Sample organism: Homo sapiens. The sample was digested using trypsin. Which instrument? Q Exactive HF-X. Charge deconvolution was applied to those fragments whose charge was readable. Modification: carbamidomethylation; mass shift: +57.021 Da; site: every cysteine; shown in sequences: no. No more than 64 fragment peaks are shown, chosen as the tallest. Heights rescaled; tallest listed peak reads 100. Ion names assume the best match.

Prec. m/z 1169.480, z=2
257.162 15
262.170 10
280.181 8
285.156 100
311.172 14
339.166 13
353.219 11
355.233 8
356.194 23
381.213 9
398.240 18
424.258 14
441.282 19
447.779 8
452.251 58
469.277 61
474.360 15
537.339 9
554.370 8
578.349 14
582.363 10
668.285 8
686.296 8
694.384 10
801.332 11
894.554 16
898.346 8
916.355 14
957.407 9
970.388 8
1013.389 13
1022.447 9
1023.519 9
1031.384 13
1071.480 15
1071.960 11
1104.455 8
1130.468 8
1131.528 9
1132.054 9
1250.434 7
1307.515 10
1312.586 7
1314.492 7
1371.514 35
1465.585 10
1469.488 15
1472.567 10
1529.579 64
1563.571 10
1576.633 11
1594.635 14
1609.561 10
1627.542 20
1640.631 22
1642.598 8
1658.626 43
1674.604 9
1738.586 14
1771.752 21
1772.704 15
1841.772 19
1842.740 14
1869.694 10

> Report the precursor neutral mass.
2336.945 Da; that is (m/z − 1.00728) times 2.

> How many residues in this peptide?
Peptide length = 22 residues.

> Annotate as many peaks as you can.
a3: 257.162
y2-H2O: 262.170
y2: 280.181
b3: 285.156
int. GILA: 355.233
b4-NH3: 381.213
b4: 398.240
a5: 441.282
b5-NH3: 452.251
b5: 469.277
a6: 554.370
b6: 582.363
y6-H2O: 668.285
y6: 686.296
b7-NH3: 694.384
y7: 801.332
y8-H2O: 898.346
y8: 916.355
y9: 1031.384
y10: 1130.468
y12-H3PO4: 1314.492
y13-H3PO4: 1371.514
y13: 1469.488
y14-H3PO4: 1472.567
y15-H3PO4: 1529.579
y15-CH4SO: 1563.571
y15-H2O: 1609.561
y15: 1627.542
y16-H3PO4: 1658.626
y16-H2O: 1738.586
y18-H3PO4: 1842.740
y17: 1869.694

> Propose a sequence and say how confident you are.
NGILAIEGTGS(ph)DVDDDM(ox)SGDEK(+4)
Confidence in the match: confident

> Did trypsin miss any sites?
Zero.

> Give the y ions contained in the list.
y2, y6, y7, y8, y9, y10, y13, y15 and y17.

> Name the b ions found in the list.
b3, b4, b5 and b6.

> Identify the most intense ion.
mz=285.156; ion=b3; description=the first 3 residues (NGI), charge 1+